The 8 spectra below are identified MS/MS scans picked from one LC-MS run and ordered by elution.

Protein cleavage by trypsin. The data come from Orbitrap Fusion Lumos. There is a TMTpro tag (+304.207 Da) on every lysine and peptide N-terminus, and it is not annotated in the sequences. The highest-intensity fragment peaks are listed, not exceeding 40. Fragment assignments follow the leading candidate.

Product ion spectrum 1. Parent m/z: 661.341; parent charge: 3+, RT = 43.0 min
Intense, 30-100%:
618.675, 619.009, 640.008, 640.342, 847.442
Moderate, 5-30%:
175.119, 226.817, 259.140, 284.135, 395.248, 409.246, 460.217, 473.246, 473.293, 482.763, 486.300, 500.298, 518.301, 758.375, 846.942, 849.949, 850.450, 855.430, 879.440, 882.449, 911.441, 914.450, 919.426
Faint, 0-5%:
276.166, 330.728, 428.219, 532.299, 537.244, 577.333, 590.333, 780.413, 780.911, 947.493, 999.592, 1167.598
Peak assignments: y1 +R 175.119 | y2 +T 276.166 | y5 +GGM[+15.9949] 537.244 | y9 919.426 | y9 2+ 460.217 | b4 2+ 409.246 | b5 2+ +M[+15.9949] 482.763 | b6 2+ +V 532.299 | b12 2+ 780.413 | y2-NH3 259.140 | y5-CH4SO 473.246 | y8-CH4SO 758.375 | y9-CH4SO 855.430 | y9-CH4SO 2+ 428.219 | b5-NH3 947.493 | b6-CH4SO 999.592 | precursor-CH4SO 3+ 640.008 | precursor-CH4SO 3+ isotope 640.342 | b12 2+ isotope 780.911
Putative peptide: IRNEM[+15.9949]VPGVEGGM[+15.9949]TR 0.90

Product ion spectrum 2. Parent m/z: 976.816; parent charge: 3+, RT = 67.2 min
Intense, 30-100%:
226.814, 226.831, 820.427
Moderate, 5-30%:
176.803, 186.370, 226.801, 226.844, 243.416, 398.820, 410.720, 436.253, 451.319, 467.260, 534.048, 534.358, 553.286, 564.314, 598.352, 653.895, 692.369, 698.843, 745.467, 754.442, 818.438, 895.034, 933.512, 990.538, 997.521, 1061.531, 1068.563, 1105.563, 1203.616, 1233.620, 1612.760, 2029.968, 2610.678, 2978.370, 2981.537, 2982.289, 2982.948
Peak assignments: y1 +K 451.319 | y2 +M[+15.9949] 598.352 | y4 +GY 818.438 | y6 +NE 1061.531 | y8 +AA 1203.616 | b1 +M 436.253 | b2 +Q 564.314 | b3 +Q 692.369 | b4 +Q 820.427 | b5 +L 933.512 | b6 +G 990.538 | b7 +D 1105.563 | b8 +Q 1233.620 | b11 +YSE 1612.760 | y2-CH4SO 534.358 | y4-CH4SO 754.442 | y6-CH4SO 997.521 | y7-CH4SO 1068.563
Putative peptide: MQQQLGDQYSELAANEGYM[+15.9949]K 0.99

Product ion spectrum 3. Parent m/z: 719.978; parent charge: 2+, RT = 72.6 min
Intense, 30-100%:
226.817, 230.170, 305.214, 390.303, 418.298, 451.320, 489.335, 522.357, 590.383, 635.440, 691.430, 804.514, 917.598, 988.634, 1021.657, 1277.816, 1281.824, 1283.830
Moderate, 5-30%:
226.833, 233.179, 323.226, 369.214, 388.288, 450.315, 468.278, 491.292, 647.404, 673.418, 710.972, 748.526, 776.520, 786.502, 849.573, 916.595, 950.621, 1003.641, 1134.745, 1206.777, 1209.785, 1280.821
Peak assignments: y1 +K 451.320 | y2 +A 522.357 | y3 +I 635.440 | y4 +L 748.526 | y5 +T 849.573 | y6 +T 950.621 | y7 +A 1021.657 | b1 +I 418.298 | b2 +A 489.335 | b3 +T 590.383 | b4 +T 691.430 | b5 +L 804.514 | b6 +I 917.598 | b7 +A 988.634 | y7-H2O 1003.641 | b4-H2O 673.418 | b5-H2O 786.502 | a1 390.303 | a5 776.520 | precursor-H2O 2+ 710.972 | tag ion 305.214
Putative peptide: IATTLIAK 0.99

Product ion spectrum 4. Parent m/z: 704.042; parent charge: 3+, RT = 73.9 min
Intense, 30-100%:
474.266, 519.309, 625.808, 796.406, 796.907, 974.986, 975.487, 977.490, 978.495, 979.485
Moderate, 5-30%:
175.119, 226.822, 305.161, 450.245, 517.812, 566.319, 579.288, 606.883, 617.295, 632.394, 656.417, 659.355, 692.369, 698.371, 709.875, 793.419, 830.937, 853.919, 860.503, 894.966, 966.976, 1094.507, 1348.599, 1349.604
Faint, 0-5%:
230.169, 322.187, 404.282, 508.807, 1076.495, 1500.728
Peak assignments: y1 +R 175.119 | y2 +F 322.187 | y3 +Q 450.245 | y4 +E 579.288 | y5 +L 692.369 | y6 +T 793.419 | y8 +GE 979.485 | y9 +D 1094.507 | y10 2+ +R 625.808 | y13 2+ +LLD 796.406 | y14 2+ +D 853.919 | b1 +V 404.282 | b2 +D 519.309 | b3 +L 632.394 | b5 +LD 860.503 | b6 2+ +R 508.807 | b7 2+ +D 566.319 | b9 2+ +GE 659.355 | b10 2+ +T 709.875 | b12 2+ +LE 830.937 | b13 2+ +Q 894.966 | y2-NH3 305.161 | y9-H2O 1076.495 | y10-NH3 2+ 617.295 | y11-NH3 1348.599 | precursor-NH3 3+ 698.371 | y13 2+ isotope 796.907 | y11-NH3 isotope 1349.604
Putative peptide: VDLLDRDGETLEQFR 0.99

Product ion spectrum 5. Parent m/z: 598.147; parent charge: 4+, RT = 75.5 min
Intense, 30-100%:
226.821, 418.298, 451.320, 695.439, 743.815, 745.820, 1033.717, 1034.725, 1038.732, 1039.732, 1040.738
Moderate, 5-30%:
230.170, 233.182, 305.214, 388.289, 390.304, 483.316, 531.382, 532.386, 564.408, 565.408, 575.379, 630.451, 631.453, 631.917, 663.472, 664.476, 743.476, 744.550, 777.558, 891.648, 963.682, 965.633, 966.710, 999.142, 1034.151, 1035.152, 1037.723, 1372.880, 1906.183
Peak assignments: y1 +K 451.320 | y3 +PF 695.439 | b3 +KID 965.633 | b3 2+ 483.316 | b5 2+ +AI 575.379 | b6 2+ +I 631.917 | tag ion 305.214
Putative peptide: KIDAIIKPFK 0.99

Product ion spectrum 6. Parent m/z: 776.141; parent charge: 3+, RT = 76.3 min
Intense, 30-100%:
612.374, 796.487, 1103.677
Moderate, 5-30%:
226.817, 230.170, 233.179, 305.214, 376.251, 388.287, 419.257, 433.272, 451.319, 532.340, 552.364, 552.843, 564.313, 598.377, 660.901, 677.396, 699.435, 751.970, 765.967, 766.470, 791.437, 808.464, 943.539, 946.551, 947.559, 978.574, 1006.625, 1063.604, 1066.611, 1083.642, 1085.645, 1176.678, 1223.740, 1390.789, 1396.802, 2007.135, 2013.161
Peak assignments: y1 +K 451.319 | y2 +T 552.364 | y3 +F 699.435 | y4 +P 796.487 | y6 +PL 1006.625 | y7 +P 1103.677 | b1 +Q 433.272 | b2 +M 564.313 | b3 +L 677.396 | b4 +N 791.437 | b5 +K 1223.740 | b5 2+ 612.374 | b6 2+ +P 660.901 | b8 2+ +PL 765.967 | tag ion 305.214 | b8 2+ isotope 766.470
Putative peptide: QMLNKPPLPFTK 0.99

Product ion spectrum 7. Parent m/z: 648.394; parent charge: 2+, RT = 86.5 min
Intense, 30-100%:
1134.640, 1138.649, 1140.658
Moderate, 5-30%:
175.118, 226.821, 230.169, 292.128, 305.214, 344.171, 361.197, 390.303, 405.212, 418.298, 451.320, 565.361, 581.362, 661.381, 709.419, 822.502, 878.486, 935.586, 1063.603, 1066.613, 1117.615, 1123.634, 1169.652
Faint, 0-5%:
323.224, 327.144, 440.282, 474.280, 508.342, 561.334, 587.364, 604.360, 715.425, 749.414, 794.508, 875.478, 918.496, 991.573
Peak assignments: y1 +R 175.118 | y2 +W 361.197 | y3 +I 474.280 | y4 +L 587.364 | y5 +Q 715.425 | y6 +Y 878.486 | b1 +L 418.298 | b2 +Y 581.362 | b3 +Q 709.419 | b4 +L 822.502 | b5 +I 935.586 | y2-NH3 344.171 | a1 390.303 | a4 794.508 | int(YQL) 405.212 | tag ion 305.214
Putative peptide: LYQLIWR 0.99

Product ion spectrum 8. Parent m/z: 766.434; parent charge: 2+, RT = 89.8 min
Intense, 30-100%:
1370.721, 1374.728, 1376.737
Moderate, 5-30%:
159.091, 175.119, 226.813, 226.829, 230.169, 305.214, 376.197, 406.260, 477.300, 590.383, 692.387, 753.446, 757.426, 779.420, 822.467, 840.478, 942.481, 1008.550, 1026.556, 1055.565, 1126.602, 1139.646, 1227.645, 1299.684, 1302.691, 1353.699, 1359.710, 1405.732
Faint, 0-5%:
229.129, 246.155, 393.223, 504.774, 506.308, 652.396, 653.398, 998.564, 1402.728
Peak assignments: y1 +R 175.119 | y2 +A 246.155 | y3 +F 393.223 | y4 +L 506.308 | y5 +W 692.387 | y6 +S 779.420 | y7 +Y 942.481 | y8 +L 1055.565 | y9 +A 1126.602 | b1 +T 406.260 | b2 +A 477.300 | b3 +L 590.383 | b4 +Y 753.446 | b5 +S 840.478 | b6 +W 1026.556 | b7 +L 1139.646 | y2-NH3 229.129 | y3-NH3 376.197 | b5-H2O 822.467 | b6-H2O 1008.550 | a6 998.564 | precursor-H2O 2+ 757.426 | W immonium 159.091 | tag ion 305.214
Putative peptide: TALYSWLFAR 0.99